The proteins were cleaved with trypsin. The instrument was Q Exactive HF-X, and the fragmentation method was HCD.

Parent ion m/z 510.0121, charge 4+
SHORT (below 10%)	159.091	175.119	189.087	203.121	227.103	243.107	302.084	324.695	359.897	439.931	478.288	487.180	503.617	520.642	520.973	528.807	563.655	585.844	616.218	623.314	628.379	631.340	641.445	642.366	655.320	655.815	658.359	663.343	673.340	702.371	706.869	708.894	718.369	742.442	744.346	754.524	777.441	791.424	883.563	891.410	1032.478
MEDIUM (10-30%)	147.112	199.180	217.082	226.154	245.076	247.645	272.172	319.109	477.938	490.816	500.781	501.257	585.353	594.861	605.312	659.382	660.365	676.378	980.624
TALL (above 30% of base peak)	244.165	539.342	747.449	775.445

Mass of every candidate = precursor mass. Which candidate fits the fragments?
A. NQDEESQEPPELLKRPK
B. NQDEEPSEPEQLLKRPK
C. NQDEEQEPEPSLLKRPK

Option A. b and y ions that find a matching peak: 12 for A, 7 for B and 7 for C.

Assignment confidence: firm
Matched peaks: y1 147.112 | y2-H2O 226.154 | b2 243.107 | y2 244.165 | y9+++ 359.897 | b4 487.180 | y8++ 490.816 | y9++ 539.342 | y10-H2O++ 594.861 | b5 616.218 | y5 641.445 | y11-NH3++ 659.382 | y6 754.524 | y7 883.563 | y8 980.624